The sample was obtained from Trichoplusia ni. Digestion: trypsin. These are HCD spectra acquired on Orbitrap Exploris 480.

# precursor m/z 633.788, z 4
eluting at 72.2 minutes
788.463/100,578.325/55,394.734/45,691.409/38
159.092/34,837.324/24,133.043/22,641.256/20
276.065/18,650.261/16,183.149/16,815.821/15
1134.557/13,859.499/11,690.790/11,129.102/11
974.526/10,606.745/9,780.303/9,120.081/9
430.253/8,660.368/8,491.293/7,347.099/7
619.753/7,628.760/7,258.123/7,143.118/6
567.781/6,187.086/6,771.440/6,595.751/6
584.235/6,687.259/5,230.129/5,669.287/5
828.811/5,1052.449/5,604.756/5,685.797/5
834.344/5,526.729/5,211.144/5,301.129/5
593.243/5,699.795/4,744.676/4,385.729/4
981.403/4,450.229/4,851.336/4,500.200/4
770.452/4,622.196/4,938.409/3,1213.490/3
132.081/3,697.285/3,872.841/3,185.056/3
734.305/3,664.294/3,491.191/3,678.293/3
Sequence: [Carbamyl]-AWC[Carbamidomethyl]VHHFAC[Carbamidomethyl]SVC[Carbamidomethyl]DAPLSTRSK
Chance of being right: 85%
Other contenders: none
Molecular formula: C107H162N34O32S3
Matched intensity: 77%
Backbone bonds with an ion: 13 of 20
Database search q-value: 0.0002
Neutral mass: 2531.123 Da
Stretches of unproven order: A1-W2, C3-H5, F7-A8, T18-K21
What each peak is: 788.463 -> y7 | 578.325 -> y5 | 394.734 -> y7^2 | 691.409 -> y6 | 159.092 -> immonium W | 837.324 -> b13^2 | 133.043 -> immonium C(cam) | 641.256 -> b10-18^2 | 276.065 -> internal C[Carbamidomethyl]D | 650.261 -> b10^2 | 183.149 -> internal PL-28 | 1134.557 -> y10 | 859.499 -> y8 | 690.790 -> b11-18^2 | 129.102 -> y1-18 | 974.526 -> y9 | 606.745 -> b9^2 | 120.081 -> immonium F | 430.253 -> y8^2 | 491.293 -> y4 | 347.099 -> internal C[Carbamidomethyl]DA | 567.781 -> y10^2 | 771.440 -> y7-17 | 1052.449 -> b8 | 834.344 -> b6 | 526.729 -> b8^2 | 211.144 -> internal PL | 301.129 -> b2 | 699.795 -> b11^2 | 744.676 -> y19^3 | 385.729 -> y7-18^2 | 770.452 -> y7-18 | 697.285 -> b5 | 872.841 -> b14^2